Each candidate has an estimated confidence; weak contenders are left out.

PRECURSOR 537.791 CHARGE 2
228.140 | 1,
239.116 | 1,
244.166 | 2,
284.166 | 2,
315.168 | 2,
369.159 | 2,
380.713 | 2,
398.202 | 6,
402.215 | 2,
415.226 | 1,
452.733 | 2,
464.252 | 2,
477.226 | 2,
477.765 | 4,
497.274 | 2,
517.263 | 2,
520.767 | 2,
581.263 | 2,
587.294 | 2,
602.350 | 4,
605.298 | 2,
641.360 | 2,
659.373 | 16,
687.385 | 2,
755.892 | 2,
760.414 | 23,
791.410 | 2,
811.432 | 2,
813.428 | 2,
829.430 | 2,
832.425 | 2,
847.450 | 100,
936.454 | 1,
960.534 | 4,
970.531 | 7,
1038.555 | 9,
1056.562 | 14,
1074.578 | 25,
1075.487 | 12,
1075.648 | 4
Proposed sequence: NLSTGSGK[hydroxyisobutyryl]PK
Probability: 0.85
Runners-up: nothing close
PTMs: hydroxyisobutyrylation on K8; Chemical formula: C45H79N13O17; Explained intensity: 69%; Bonds covered: 6 of 9; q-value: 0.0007; From protein: Glycine N-acyltransferase (Glyat, Q91XE0); Protein's organism: Mus musculus
Peak annotations: y2+ = 244.17, y5+ = 602.35, y6+ = 659.37, y7+ = 760.41, y7++ = 380.71, y8+ = 847.45, y9+ = 960.53, b3+ = 315.17, y6-H2O+ = 641.36, y8-H2O+ = 829.43, y8-H2O++ = 415.23, b4-H2O+ = 398.20, precursor+ = 1074.58

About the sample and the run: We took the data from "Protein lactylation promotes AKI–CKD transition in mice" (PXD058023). Sample source (organism): Mus musculus. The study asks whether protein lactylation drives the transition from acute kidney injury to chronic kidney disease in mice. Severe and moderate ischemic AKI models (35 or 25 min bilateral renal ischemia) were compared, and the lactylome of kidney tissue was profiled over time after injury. Recorded for this sample: material: kidney. Digestion of the proteins employed trypsin. The instrument in this experiment was timsTOF Pro. The peak lists were processed by MaxQuant, which moves fragments of known charge to their 1+ m/z.